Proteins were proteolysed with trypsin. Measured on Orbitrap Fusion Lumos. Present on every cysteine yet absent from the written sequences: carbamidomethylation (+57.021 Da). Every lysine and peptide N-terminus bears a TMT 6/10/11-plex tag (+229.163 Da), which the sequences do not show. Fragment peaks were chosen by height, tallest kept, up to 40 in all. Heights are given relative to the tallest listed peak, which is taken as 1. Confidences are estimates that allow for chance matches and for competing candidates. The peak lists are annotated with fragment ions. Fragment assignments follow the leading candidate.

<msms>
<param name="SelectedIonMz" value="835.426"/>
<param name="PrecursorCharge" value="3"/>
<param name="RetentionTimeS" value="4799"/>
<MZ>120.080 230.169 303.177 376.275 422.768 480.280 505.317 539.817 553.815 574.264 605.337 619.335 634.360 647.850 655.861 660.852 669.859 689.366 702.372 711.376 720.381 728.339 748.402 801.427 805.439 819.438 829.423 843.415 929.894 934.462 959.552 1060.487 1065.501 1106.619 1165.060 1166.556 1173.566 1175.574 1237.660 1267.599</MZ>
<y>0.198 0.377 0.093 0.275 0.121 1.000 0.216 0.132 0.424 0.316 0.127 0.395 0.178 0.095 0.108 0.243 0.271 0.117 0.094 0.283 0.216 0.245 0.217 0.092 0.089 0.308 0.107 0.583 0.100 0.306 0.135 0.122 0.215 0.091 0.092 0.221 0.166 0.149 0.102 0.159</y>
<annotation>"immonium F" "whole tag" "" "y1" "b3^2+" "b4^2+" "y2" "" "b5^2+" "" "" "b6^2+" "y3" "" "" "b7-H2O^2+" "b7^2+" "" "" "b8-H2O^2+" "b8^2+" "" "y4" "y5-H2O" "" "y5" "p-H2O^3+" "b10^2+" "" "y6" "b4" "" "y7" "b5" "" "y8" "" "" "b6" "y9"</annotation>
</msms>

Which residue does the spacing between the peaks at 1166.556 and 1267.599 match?
The gap comes to 101.043. The residue that fits is threonine (T), residue mass 101.048.

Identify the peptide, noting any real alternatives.
1) KQEDFMTTMDANEEK: 0.99

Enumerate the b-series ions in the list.
b3, b4, b5, b6, b7, b8 and b10.

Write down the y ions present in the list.
y1, y2, y3, y4, y5, y6, y7, y8 and y9.